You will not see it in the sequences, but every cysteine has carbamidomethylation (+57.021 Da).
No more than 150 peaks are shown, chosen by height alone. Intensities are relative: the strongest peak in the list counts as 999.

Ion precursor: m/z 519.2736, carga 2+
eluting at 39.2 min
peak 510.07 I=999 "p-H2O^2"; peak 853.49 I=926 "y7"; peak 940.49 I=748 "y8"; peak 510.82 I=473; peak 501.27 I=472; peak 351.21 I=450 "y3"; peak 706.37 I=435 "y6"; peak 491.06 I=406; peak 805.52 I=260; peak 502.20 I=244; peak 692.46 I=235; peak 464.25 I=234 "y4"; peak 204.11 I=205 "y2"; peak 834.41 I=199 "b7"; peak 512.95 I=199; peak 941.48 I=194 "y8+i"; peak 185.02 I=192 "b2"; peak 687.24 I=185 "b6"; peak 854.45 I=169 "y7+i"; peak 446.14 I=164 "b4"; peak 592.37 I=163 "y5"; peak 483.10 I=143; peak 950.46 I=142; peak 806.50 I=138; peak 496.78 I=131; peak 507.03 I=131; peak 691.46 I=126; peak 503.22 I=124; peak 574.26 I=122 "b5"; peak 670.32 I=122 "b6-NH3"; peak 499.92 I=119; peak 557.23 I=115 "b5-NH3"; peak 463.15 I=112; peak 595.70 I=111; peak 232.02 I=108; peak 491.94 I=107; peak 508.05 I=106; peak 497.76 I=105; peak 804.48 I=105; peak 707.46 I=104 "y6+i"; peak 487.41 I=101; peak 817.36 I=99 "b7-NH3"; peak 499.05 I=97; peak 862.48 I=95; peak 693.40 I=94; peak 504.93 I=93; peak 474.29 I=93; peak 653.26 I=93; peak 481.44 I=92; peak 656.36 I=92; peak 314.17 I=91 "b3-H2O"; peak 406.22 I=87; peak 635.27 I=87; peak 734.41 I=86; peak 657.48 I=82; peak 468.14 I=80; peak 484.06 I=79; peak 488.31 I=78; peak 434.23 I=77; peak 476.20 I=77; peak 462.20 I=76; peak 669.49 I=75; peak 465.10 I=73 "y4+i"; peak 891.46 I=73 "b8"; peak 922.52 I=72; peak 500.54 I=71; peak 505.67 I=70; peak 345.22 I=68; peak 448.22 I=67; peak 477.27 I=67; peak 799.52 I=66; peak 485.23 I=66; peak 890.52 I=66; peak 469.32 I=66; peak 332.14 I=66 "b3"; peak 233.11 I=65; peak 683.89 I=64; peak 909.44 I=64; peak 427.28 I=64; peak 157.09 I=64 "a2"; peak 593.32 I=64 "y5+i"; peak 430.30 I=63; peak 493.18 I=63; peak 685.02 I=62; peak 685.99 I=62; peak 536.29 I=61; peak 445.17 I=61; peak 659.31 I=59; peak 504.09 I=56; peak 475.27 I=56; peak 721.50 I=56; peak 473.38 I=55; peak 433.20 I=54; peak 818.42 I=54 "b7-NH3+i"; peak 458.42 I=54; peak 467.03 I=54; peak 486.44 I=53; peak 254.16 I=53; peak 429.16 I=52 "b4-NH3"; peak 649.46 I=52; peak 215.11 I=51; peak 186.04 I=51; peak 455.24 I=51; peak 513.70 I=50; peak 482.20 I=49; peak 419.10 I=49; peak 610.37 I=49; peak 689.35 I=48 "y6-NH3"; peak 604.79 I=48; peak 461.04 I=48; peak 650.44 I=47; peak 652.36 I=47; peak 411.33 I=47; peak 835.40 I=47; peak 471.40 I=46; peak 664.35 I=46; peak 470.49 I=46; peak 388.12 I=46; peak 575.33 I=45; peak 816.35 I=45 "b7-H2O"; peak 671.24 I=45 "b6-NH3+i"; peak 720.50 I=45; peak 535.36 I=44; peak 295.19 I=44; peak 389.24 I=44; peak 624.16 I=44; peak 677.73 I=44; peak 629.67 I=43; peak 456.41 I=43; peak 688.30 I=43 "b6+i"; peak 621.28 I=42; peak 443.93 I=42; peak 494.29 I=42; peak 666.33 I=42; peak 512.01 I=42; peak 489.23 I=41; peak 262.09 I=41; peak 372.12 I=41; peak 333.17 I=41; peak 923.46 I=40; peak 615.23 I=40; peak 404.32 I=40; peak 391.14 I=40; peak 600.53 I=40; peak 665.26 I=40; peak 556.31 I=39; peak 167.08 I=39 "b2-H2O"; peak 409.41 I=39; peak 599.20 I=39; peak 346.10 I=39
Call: PSFNQLFGK
ID confidence: 99%
Modifications: none; Molecular formula: C49H72N12O13; Mass error: -1.5 ppm; Bonds covered: 8 of 8; Order not shown by the fragments: none

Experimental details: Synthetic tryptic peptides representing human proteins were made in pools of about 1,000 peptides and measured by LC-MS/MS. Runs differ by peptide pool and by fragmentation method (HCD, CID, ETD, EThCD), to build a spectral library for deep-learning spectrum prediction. Experimental condition: run type: standard; material: synthetic tryptic peptide pool. The instrument was Orbitrap Fusion ETD, and the fragmentation method was CID. Fragment tolerance: 0.5 m/z. Material: synthetic peptides.